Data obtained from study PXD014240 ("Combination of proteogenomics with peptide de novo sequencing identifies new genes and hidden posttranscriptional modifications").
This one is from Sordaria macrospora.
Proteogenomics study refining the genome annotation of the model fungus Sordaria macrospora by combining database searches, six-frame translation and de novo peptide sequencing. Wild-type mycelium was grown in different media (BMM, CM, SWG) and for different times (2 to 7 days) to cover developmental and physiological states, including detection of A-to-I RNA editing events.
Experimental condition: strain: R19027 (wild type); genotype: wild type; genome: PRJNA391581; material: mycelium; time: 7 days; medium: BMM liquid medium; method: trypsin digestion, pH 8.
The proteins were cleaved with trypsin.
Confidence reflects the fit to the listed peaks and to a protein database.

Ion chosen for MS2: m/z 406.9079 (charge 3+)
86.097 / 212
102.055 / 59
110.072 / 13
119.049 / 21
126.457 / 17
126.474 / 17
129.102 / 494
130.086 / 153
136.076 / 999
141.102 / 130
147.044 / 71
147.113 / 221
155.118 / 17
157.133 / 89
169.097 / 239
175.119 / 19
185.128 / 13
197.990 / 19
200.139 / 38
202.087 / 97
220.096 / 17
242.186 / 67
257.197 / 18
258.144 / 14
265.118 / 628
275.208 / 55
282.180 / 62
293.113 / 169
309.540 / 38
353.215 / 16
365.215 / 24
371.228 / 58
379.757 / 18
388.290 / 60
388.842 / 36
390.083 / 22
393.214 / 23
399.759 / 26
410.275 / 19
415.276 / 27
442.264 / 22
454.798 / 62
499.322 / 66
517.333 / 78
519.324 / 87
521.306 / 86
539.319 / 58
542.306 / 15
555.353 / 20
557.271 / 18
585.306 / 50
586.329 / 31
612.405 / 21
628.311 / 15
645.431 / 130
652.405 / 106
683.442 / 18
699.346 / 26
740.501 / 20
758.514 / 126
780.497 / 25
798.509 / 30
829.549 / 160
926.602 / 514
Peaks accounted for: 147.11 (y1 +K), 275.21 (y2 +K), 388.29 (y3 +I), 517.33 (y4 +E), 645.43 (y5 +K), 758.51 (y6 +I), 379.76 (y6²⁺), 829.55 (y7 +A), 415.28 (y7²⁺), 926.60 (y8 +P), 309.54 (y8³⁺), 293.11 (b2 +YE), 129.10 (y1-H2O), 130.09 (y1-NH3), 257.20 (y2-H2O), 499.32 (y4-H2O), 740.50 (y6-H2O), 454.80 (y8-H2O²⁺), 519.32 (y9-H2O²⁺), 265.12 (a2), 141.10 (int PA-CO), 157.13 (int AI-CO), 169.10 (int PA), 185.13 (int AI), 242.19 (int IK), 258.14 (int KE), 282.18 (int PAI), 353.22 (int IKE-H2O), 371.23 (int IKE), 410.28 (int PAIK), 442.26 (int AIKE), 539.32 (int PAIKE), 652.41 (int PAIKEI), 86.10 (imm(L/I)), 102.06 (imm(E)), 136.08 (imm(Y))
Peptide call: YEPAIKEIKK, 0.99
Modifications: none; Monoisotopic mass: 1217.7020 Da; Precursor mass error: -0.1 ppm; Backbone bonds with an ion: 8 of 9; Protein: Uncharacterized protein (SMACR_05542, A0A8S9A1P9); Location: 174-183; Organism: Sordaria macrospora; Residues whose order the peaks leave open: Y1-E2